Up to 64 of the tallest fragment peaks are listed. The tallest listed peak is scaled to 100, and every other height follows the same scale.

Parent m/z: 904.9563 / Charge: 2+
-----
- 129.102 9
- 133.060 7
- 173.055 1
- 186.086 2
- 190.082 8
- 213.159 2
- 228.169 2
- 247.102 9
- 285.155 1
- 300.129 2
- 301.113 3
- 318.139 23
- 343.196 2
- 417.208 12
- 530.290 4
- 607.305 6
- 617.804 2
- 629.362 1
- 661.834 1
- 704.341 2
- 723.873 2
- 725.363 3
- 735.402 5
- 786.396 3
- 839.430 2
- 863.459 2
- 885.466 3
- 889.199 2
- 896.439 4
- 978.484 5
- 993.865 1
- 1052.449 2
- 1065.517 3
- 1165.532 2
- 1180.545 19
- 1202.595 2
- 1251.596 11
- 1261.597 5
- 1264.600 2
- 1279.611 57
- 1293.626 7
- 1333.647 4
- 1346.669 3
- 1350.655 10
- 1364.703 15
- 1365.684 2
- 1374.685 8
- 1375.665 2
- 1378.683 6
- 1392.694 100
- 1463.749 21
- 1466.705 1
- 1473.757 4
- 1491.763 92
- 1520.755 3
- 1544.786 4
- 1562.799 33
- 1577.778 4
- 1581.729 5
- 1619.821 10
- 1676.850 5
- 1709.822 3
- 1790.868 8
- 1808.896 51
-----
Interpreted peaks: 133.060 (y1); 190.082 (y2); 247.102 (y3); 318.139 (y4); 417.208 (y5); 530.290 (y6); 629.362 (y7); 1202.595 (y12); 1466.705 (y14); 1581.729 (y15); 1709.822 (y16); 228.169 (b2); 343.196 (b3); 607.305 (b5); 735.402 (b6); 863.459 (b7); 978.484 (b8); 1065.517 (b9); 1180.545 (b10); 1279.611 (b11); 1392.694 (b12); 1491.763 (b13); 1562.799 (b14); 1619.821 (b15); 1676.850 (b16); 173.055 (y2-NH3); 300.129 (y4-H2O); 301.113 (y4-NH3); 1261.597 (b11-H2O); 1374.685 (b12-H2O); 1375.665 (b12-NH3); 1473.757 (b13-H2O); 1544.786 (b14-H2O); 1364.703 (a12); 896.439 (prec-NH3^2); 1808.896 (prec); 186.086 (int(AGG)); 213.159 (int(VL)); 285.155 (int(VAGG))
Peptide call: VKDTYKQDSDVLVAGGN
Confidence: 99%
Measured neutral mass: 1807.898 Da

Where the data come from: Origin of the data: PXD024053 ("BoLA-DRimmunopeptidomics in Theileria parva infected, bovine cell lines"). organism=Bos taurus. The peptides were analyzed without enzymatic digestion.